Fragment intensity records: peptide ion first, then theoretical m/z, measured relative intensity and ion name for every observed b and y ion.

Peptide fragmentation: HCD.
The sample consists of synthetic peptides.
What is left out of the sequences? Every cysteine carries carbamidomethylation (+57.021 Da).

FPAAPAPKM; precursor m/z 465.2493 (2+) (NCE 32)
150.058 ... 121 <y1>, 245.128 ... 254 <b2>, 272.152 ... 59 <y5(2+)>, 278.153 ... 128 <y2>, 307.670 ... 20 <y6(2+)>
316.166 ... 215 <b3>, 343.189 ... 21 <y7(2+)>, 375.206 ... 999 <y3>, 387.203 ... 197 <b4>, 390.724 ... 8 <b8(2+)>
391.715 ... 811 <y8(2+)>, 446.243 ... 97 <y4>, 484.255 ... 39 <b5>, 543.296 ... 823 <y5>, 555.293 ... 250 <b6>
614.333 ... 398 <y6>, 685.370 ... 578 <y7>, 780.440 ... 17 <b8>, 782.423 ... 273 <y8>

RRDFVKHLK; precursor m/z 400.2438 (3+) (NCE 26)
147.113 ... 548 <y1>, 214.622 ... 577 <b3(2+)>, 260.197 ... 179 <y2>, 397.256 ... 77 <y3>, 401.738 ... 307 <b6(2+)>
470.267 ... 246 <b7(2+)>, 526.809 ... 999 <b8(2+)>, 771.488 ... 71 <y6>, 802.468 ... 99 <b6>

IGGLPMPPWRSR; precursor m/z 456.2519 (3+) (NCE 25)
171.113 ... 80 <b2>, 175.119 ... 25 <y1>, 228.134 ... 204 <b3>, 262.151 ... 14 <y2>, 341.218 ... 37 <b4>
399.722 ... 177 <y6(2+)>, 418.252 ... 20 <y3>, 438.271 ... 8 <b5>, 465.242 ... 35 <y7(2+)>, 513.769 ... 999 <y8(2+)>
570.311 ... 37 <y9(2+)>, 598.821 ... 279 <y10(2+)>, 627.332 ... 986 <y11(2+)>, 701.384 ... 11 <y5>, 798.437 ... 28 <y6>

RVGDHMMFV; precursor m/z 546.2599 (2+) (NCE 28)
118.086 ... 25 <y1>, 265.155 ... 274 <y2>, 283.146 ... 323 <b5(2+)>, 348.666 ... 999 <b6(2+)>, 396.195 ... 34 <y3>
414.186 ... 756 <b7(2+)>, 428.225 ... 101 <b4>, 487.720 ... 291 <b8(2+)>, 527.236 ... 12 <y4>, 565.284 ... 446 <b5>
664.295 ... 9 <y5>, 696.325 ... 279 <b6>, 827.365 ... 335 <b7>, 974.434 ... 33 <b8>

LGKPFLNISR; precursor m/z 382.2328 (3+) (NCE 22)
171.113 ... 42 <b2>, 175.119 ... 42 <y1>, 188.121 ... 28 <y3(2+)>, 245.143 ... 14 <y4(2+)>, 262.151 ... 370 <y2>
272.168 ... 20 <b5(2+)>, 299.208 ... 15 <b3>, 301.685 ... 19 <y5(2+)>, 328.710 ... 60 <b6(2+)>, 375.235 ... 376 <y3>
385.732 ... 55 <b7(2+)>, 423.745 ... 593 <y7(2+)>, 442.274 ... 12 <b8(2+)>, 487.793 ... 145 <y8(2+)>, 489.278 ... 597 <y4>
516.303 ... 999 <y9(2+)>, 543.329 ... 193 <b5>, 602.362 ... 79 <y5>, 656.413 ... 100 <b6>, 749.430 ... 38 <y6>
770.456 ... 81 <b7>, 846.483 ... 348 <y7>